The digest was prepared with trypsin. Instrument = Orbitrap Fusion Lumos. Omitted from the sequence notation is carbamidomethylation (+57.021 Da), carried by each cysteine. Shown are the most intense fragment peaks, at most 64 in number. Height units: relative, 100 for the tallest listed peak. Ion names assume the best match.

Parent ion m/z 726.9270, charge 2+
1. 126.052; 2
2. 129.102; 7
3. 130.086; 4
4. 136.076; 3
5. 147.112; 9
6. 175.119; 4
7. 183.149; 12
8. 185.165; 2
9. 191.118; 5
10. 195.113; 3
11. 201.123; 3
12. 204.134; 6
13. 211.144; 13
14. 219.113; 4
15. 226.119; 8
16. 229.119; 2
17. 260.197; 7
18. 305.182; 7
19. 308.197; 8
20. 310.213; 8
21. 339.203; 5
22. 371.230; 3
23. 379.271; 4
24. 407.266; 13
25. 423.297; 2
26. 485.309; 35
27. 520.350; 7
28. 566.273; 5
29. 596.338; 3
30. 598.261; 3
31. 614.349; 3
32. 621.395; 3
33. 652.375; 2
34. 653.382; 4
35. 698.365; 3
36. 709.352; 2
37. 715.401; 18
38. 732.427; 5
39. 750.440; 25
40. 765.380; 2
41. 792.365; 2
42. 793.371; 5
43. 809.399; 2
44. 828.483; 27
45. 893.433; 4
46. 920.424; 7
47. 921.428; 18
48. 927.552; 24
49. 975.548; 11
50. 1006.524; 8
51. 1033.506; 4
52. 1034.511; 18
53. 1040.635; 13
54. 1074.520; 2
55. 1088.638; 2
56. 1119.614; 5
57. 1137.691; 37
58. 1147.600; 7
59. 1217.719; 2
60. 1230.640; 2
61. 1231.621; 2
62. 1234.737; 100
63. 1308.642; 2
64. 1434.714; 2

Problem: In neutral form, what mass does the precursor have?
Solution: 1451.839 Da, i.e. (m/z − 1.00728) × 2.

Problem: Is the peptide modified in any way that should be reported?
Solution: No.

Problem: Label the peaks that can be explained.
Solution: y1 +K (147.112); y2 +L (260.197); y4 +PQ (485.309); y5 +E (614.349); y6 +T (715.401); y7 +I (828.483); y8 +V (927.552); y9 +L (1040.635); y10 +P (1137.691); y11 +P (1234.737); b2 +FA (219.113); y1-H2O (129.102); y1-NH3 (130.086); y3-NH3 (371.230); y5-H2O (596.338); y11-NH3 (1217.719); a2 (191.118); internal-PL-CO (183.149); internal-PP (195.113); internal-PL (211.144); internal-PQ (226.119); internal-PPL (308.197); internal-PLV (310.213); internal-PQL (339.203); internal-PPLV (407.266); internal-PLVI (423.297); internal-PPLVI (520.350); internal-PPLVIT (621.395); internal-PLVITE (653.382)

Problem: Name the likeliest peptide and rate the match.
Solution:
1. FAPPLVITEPQLK (0.99)